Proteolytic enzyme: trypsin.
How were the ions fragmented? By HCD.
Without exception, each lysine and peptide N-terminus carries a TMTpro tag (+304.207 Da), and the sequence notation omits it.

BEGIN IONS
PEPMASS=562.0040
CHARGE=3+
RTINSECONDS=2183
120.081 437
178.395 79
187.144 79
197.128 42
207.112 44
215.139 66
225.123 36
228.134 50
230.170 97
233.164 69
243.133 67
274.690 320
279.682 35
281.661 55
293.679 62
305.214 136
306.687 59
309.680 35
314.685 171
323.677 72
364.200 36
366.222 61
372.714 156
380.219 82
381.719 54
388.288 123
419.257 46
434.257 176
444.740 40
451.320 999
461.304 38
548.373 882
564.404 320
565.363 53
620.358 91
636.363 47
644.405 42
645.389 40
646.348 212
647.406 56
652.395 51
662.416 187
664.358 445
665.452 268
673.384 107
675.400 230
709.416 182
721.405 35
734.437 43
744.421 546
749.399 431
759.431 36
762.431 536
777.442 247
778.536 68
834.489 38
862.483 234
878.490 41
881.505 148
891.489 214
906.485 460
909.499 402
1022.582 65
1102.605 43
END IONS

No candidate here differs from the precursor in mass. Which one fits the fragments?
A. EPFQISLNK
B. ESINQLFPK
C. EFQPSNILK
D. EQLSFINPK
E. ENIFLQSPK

D - EQLSFINPK. Matched b and y ions stand at 3 for A, 4 for B, 3 for C, 9 for D and 4 for E.

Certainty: very high
What each peak is:
120.081	imm F
228.134	IN internal
274.690	y2++
305.214	whole tag
434.257	b1
451.320	y1
548.373	y2
644.405	y3-H2O
645.389	y3-NH3
647.406	a3
662.416	y3
675.400	b3
734.437	a4
744.421	b4-H2O
762.431	b4
881.505	a5
891.489	b5-H2O
909.499	b5
1022.582	b6